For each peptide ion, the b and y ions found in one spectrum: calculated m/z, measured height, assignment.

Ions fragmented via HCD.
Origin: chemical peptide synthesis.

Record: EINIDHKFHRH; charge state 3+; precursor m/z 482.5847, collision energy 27
  602.310  100 y9^2
  156.077  46 y1
  431.233  34 y6^2
  488.747  32 y7^2
  545.289  21 y8^2
  645.839  19 b10^2
  596.305  10 y4
  449.237  9 y3
  225.122  7 y3^2
  362.704  7 y5^2
  357.177  5 b3
  658.852  5 y10^2
  724.400  5 y5
  243.134  4 b2
  298.656  4 y4^2

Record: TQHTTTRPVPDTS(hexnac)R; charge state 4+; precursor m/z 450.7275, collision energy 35
  616.318  100 y9^2
  565.794  36 y8^2
  230.114  31 b2
  175.119  28 y1
  367.172  19 b3
  666.841  13 y10^2
  413.712  5 b7^2
  511.773  5 b9^2
  444.897  4 y10^3
  468.220  2 b4
  617.812  2 b11^2
  462.238  1 b8^2
  478.579  1 y11^3
  668.336  1 b12^2

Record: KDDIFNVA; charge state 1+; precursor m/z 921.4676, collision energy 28
  832.420  100 b7
  619.309  49 b5
  472.240  36 b4
  733.352  26 b6
  244.129  15 b2
  359.156  14 b3

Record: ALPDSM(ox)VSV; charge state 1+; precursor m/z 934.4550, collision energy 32
  750.334  100 y7
  631.276  17 b6
  730.344  13 b7
  451.222  8 y4
  484.240  7 b5
  538.254  6 y5
  185.128  4 b2
  205.118  3 y2
  304.187  3 y3
  817.376  3 b8
  863.418  3 y8
  397.208  2 b4
  282.181  1 b3

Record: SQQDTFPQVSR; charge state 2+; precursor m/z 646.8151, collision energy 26
  586.331  100 y5
  1077.532  59 y9
  216.098  50 b2
  949.474  46 y8
  733.399  32 y6
  834.447  30 y7
  262.151  17 y2
  539.270  12 y9^2
  344.156  11 b3
  459.183  8 b4
  560.231  7 b5
  707.299  7 b6
  361.219  6 y3
  175.119  4 y1
  489.278  4 y4
  293.669  3 y5^2
  1031.479  3 b9
  603.299  2 y10^2

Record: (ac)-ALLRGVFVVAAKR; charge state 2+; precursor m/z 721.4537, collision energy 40
  175.119  100 y1
  946.583  54 y9
  227.139  44 b2
  898.551  28 b8
  790.493  27 y7
  1267.788  27 b12
  799.482  22 b7
  496.324  17 b4
  997.619  16 b9
  1068.656  15 b10
  544.357  13 y5
  1139.693  13 b11
  643.425  12 y6
  340.223  11 b3
  445.288  10 y4
  652.414  8 b6
  889.562  8 y8
  303.214  6 y2
  374.251  4 y3
  449.779  4 b8^2
  551.846  4 y10^2
  608.388  4 y11^2
  400.245  3 b7^2
  534.832  2 b10^2
  553.346  2 b5
  664.930  2 y12^2

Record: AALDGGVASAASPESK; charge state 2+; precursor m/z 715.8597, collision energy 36
  460.240  100 y4
  847.416  53 y9
  776.378  35 y8
  547.272  34 y5
  234.145  29 y2
  618.309  20 y6
  1060.527  19 y12
  143.081  17 b2
  689.346  17 y7
  1175.554  17 y13
  1003.505  9 y11
  946.484  8 y10
  256.166  7 b3
  363.187  4 y3
  371.193  4 b4
  485.235  4 b6
  147.113  2 y1
  584.304  2 b7
  1288.638  2 y14

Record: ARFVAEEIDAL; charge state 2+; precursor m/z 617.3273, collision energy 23
  516.261  100 b9^2
  803.405  66 b7
  1031.516  64 b9
  203.139  52 y2
  916.489  45 b8
  551.780  38 b10^2
  1102.553  34 b10
  132.102  31 y1
  674.362  28 b6
  458.748  24 b8^2
  318.166  22 y3
  402.206  21 b7^2
  474.282  21 b4
  545.319  19 b5
  431.250  6 y4
  228.146  5 b2
  560.293  4 y5
  337.685  2 b6^2
  689.335  2 y6
  375.214  1 b3
  760.372  1 y7